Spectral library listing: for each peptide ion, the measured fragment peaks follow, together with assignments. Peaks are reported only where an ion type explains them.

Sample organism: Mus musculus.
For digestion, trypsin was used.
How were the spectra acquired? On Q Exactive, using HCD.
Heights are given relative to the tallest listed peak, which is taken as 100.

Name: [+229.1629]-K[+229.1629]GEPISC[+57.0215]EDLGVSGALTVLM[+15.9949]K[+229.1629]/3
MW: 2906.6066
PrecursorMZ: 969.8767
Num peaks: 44
173.129 5 int(IS-CO)
187.108 4 int(VS)
201.124 4 int(IS)
216.098 4 int(SGA)
230.170 43 intact tag
376.276 30 y1
387.250 24 b3 2+
435.777 13 b4 2+
459.313 38 y2-CH4SO
492.319 25 b5 2+
523.312 11 y2
535.835 8 b6 2+
572.398 39 y3-CH4SO
587.429 10 b1
615.849 9 b7 2+
636.396 14 y3
644.449 5 b2
671.465 18 y4-CH4SO
680.371 16 b8 2+
728.879 8 b9-H2O 2+
735.464 6 y4
737.885 100 b9 2+
745.496 5 a3
772.514 22 y5-CH4SO
773.493 25 b3
794.427 16 b10 2+
813.930 6 b11-H2O 2+
822.938 48 b11 2+
836.513 10 y5
872.472 9 b12 2+
872.973 11 b12 2+ iso1
885.596 12 y6-CH4SO
906.981 5 b13-H2O 2+
907.482 6 b13-NH3 2+
915.987 5 b13 2+
944.500 4 b14 2+
955.634 6 a5
956.635 7 y7-CH4SO
980.018 5 b15 2+
983.630 10 b5
1013.655 9 y8-CH4SO
1100.689 12 y9-CH4SO
1164.688 4 y9
1256.781 4 y11-CH4SO
Posterior probability: 99%